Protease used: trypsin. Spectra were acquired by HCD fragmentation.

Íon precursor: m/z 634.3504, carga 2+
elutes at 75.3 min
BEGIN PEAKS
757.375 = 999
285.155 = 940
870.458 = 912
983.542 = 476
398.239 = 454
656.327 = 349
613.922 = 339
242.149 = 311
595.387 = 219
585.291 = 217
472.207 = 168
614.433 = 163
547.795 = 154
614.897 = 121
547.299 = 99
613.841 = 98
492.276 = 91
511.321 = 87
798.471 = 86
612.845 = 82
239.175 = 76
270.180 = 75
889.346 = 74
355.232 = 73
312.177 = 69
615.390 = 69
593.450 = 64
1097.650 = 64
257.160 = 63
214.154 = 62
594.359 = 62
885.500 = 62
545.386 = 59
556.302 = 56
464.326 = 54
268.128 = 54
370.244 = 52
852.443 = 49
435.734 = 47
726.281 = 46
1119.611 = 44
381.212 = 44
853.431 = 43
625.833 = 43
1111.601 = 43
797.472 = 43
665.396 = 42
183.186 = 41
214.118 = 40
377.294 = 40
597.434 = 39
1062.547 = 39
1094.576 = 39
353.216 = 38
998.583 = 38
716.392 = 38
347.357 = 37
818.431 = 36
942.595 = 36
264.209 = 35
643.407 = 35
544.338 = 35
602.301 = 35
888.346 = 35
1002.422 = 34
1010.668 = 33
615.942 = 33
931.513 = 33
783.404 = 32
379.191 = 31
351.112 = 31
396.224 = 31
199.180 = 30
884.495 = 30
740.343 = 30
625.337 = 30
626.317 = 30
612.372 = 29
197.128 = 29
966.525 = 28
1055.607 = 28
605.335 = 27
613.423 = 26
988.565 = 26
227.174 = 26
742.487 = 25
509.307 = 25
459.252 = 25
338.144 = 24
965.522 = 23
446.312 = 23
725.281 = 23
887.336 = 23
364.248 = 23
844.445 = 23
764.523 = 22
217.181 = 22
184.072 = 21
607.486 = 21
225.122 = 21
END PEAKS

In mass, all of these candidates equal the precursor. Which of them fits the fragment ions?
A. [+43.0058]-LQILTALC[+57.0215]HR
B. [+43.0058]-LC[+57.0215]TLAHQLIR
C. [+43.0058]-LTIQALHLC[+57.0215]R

A, sequence [+43.0058]-LQILTALC[+57.0215]HR.

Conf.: 0.99
Peak assignments:
- y2, 312.177
- y3, 472.207
- y4, 585.291
- y5, 656.327
- y6, 757.375
- y6++, 379.191
- y7, 870.458
- y7++, 435.734
- y8, 983.542
- y8++, 492.276
- y9, 1111.601
- y9++, 556.302
- b2, 285.155
- b3, 398.239
- b4, 511.321
- b5, 612.372
- b9++, 547.299
- y6-NH3, 740.343
- y7-H2O, 852.443
- y7-NH3, 853.431
- y9-NH3, 1094.576
- y9-NH3++, 547.795
- b2-NH3, 268.128
- b3-NH3, 381.212
- b5-H2O, 594.359
- b6-H2O, 665.396
- a2, 257.160
- a3, 370.244
- prec-H2O++, 625.337
- prec-NH3++, 625.833
- IL-CO internal, 199.180
- QI-CO internal, 214.154
- IL internal, 227.174
- QI internal, 242.149
- QIL internal, 355.232